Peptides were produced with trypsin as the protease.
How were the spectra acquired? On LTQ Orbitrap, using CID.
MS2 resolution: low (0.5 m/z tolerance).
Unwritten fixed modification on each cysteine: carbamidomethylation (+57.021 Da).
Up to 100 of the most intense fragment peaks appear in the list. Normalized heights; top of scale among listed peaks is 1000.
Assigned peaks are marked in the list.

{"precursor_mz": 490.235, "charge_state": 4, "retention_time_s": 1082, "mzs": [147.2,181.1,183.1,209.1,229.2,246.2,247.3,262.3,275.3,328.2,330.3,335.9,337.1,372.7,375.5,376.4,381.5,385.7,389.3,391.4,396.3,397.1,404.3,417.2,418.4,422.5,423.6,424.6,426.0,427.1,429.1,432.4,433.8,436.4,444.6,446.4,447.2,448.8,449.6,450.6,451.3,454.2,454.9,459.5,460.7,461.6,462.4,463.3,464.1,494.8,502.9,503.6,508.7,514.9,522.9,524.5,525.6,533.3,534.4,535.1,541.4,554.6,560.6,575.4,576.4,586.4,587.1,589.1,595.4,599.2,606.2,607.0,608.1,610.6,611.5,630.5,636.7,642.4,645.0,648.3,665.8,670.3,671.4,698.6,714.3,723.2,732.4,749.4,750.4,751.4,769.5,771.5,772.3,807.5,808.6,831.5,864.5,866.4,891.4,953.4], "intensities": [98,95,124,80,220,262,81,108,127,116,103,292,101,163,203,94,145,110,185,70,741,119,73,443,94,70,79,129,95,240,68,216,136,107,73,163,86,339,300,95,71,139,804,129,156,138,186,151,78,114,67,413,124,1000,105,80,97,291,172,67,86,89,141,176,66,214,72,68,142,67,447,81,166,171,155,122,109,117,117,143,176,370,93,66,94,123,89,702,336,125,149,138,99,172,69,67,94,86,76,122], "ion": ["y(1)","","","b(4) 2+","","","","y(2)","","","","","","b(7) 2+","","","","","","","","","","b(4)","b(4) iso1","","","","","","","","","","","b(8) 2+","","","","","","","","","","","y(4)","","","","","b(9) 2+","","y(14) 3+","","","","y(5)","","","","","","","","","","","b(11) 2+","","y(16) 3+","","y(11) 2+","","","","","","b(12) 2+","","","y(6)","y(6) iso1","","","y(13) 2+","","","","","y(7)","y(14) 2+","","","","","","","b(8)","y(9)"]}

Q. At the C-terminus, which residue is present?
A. Lysine, i.e. K.

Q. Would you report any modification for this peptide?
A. Nope.

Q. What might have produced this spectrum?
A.
- AAHHPDDFNPSVHASLDK | 99%

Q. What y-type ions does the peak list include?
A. y1, y2, y4, y5, y6, y7, y9, y11, y13, y14 and y16.